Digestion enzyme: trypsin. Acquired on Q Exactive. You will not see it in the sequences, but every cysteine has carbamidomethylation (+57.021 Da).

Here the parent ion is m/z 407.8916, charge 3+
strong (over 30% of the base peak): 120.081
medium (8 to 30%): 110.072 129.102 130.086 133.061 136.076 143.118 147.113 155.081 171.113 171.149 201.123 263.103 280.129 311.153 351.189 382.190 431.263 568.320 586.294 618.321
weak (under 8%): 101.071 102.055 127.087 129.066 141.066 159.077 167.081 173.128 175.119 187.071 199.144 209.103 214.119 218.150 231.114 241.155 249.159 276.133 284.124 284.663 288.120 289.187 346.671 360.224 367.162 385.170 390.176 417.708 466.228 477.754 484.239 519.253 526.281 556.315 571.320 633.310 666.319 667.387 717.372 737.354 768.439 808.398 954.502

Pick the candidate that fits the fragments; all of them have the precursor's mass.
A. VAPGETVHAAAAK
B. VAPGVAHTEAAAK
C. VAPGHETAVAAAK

Choose A, VAPGETVHAAAAK. b and y ions matched in the spectrum: 13 for A, 8 for B and 10 for C.

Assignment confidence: 99%
Fragment ions: {"y1-H2O": 129.102, "a2": 143.118, "imm H": 110.072, "y1": 147.113, "y1-NH3": 130.086, "y2-NH3": 201.123, "y6": 568.320, "b2": 171.113, "y5": 431.263, "y11^3": 351.189, "y10^2": 477.754, "int PGE": 284.124, "y2": 218.150, "y10": 954.502, "y11^2": 526.281, "y4": 360.224, "int PGET": 385.170, "y8": 768.439, "imm E": 102.055, "y6^2": 284.663, "y3": 289.187, "y7": 667.387, "int PGETV": 484.239, "int GET": 288.120, "int AAA": 214.119}